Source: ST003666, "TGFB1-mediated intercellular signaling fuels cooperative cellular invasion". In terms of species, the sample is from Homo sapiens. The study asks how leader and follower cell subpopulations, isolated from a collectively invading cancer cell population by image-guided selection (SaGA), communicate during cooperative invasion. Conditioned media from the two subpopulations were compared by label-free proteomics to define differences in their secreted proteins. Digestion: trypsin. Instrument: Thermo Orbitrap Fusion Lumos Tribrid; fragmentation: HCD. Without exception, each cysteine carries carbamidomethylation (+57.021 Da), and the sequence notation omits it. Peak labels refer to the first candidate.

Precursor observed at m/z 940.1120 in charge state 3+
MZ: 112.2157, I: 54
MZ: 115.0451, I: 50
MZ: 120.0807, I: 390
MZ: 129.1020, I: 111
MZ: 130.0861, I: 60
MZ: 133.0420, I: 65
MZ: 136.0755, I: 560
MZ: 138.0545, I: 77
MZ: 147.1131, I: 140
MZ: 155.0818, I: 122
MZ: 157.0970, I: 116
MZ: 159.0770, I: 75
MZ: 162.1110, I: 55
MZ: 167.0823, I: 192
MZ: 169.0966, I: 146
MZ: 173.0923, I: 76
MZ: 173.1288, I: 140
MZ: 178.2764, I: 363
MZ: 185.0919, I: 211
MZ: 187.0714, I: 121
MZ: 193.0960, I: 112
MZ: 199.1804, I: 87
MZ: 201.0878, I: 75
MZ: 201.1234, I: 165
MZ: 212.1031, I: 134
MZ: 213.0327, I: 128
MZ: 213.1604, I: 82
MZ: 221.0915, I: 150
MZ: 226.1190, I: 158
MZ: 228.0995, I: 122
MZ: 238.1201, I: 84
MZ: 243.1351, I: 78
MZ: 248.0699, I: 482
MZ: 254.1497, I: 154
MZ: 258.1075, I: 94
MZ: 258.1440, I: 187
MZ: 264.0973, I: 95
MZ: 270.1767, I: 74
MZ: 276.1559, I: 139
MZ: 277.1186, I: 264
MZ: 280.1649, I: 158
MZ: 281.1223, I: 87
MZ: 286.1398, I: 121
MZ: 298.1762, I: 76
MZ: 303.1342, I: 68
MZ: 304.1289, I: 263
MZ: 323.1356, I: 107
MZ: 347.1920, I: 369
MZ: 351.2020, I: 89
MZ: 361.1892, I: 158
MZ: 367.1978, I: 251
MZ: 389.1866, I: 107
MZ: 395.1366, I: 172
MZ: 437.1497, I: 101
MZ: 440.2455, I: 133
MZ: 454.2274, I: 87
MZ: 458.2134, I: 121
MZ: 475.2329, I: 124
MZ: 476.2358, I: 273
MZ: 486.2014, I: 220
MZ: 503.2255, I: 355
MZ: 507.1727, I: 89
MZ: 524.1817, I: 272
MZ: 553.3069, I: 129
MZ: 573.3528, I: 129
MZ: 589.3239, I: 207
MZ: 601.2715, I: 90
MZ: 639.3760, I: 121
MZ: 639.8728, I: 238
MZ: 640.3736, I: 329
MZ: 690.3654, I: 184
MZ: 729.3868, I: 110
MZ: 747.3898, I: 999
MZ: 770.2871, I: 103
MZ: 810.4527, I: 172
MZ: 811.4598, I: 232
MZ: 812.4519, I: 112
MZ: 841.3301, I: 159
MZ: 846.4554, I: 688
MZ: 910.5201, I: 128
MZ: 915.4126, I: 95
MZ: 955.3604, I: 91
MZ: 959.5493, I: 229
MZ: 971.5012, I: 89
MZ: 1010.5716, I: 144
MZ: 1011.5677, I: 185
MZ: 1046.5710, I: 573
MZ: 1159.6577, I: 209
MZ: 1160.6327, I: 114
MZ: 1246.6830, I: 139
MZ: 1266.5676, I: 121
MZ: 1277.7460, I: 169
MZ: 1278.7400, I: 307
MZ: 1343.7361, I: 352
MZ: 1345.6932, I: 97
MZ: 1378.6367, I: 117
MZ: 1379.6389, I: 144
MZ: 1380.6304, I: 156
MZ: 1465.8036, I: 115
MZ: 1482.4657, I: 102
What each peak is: 147.1131 is y1; 276.1559 is y2; 347.1920 is y3; 476.2358 is y4; 589.3239 is y5; 690.3654 is y6; 747.3898 is y7; 846.4554 is y8; 959.5493 is y9; 1046.5710 is y10; 1159.6577 is y11; 1246.6830 is y12; 1343.7361 is y13; 729.3868 is y14^2; 248.0699 is b2; 395.1366 is b3; 524.1817 is b4; 129.1020 is y1-H2O; 130.0861 is y1-NH3; 258.1440 is y2-H2O; 971.5012 is y19-H2O^2; 770.2871 is b6-H2O; 841.3301 is b7-H2O; 955.3604 is b8-H2O; 155.0818 is int(TA-H2O); 157.0970 is int(VG); 159.0770 is int(GT); 167.0823 is int(PS-H2O); 169.0966 is int(PA); 173.0923 is int(TA); 173.1288 is int(SI-CO); 185.0919 is int(PS); 193.0960 is int(GY-CO); 201.0878 is int(EA); 201.1234 is int(SI); 212.1031 is int(NP); 213.1604 is int(IV); 221.0915 is int(GY); 226.1190 is int(PAG); 243.1351 is int(LE); 277.1186 is int(FE); 280.1649 is int(PSI-H2O); 298.1762 is int(PSI); 437.1497 is int(CFE); 503.2255 is int(PAGYN); 120.0807 is imm F; 133.0420 is imm C(cam); 136.0755 is imm Y
Likeliest peptide: SCFEYTANPAGYNPSISIVGTLEAEK, probability 99%
Chemical formula: C124H188N30O43S; Intensity explained: 59%; Bond coverage: 17 of 25; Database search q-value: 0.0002; From protein: Integrin alpha-6 (ITGA6, P23229); Residues: 540-565; Organism: Homo sapiens; Neutral mass: 2817.314 Da; Residues whose order the peaks leave open: S1-C2, Y5-Y12